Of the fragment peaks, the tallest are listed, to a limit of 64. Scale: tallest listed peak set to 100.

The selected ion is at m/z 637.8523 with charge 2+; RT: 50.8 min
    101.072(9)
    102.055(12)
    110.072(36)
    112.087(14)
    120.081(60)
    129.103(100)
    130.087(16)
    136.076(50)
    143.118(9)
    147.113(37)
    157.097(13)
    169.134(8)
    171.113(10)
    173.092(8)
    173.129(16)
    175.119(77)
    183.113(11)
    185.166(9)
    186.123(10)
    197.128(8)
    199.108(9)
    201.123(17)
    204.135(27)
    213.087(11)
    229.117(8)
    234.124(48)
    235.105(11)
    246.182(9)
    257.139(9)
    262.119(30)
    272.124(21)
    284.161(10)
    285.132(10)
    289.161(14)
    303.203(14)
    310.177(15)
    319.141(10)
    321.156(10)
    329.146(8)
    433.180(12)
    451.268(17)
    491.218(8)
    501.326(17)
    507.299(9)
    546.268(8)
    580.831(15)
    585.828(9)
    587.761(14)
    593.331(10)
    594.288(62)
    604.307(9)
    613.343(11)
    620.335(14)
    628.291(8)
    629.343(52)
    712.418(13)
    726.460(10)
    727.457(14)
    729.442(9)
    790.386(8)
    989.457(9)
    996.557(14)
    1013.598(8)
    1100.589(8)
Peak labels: 102.06 is E immonium, 112.09 is R-NH3 immonium, 120.08 is F immonium, 175.12 is y1, 234.12 is a2, 262.12 is b2, 319.14 is b3, 433.18 is b4, 501.33 is y4, 507.30 is y9 2+, 546.27 is b5, 580.83 is y10 2+, 613.34 is y5-NH3, 629.34 is p-NH3 2+, 712.42 is y6-NH3, 729.44 is y6, 996.56 is y9-NH3, 1013.60 is y9, 1100.59 is b10
Plausible peptides:
* NFGNIVEGLRR - very high
Elemental formula: C55H91N19O16; Error: +0.7 ppm; Matched intensity: 37%; Cleavages seen: 7 of 10; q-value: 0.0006; Protein's organism: Ectocarpus siliculosus; Order not fixed by the main ion series: V6-E7, G8-R10

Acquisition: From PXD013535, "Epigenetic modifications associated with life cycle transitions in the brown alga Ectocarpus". The sample material stems from Ectocarpus siliculosus. Peptides were produced with trypsin as the protease. The mass spectrometer used was Q Exactive HF-X, with HCD as the fragmentation method.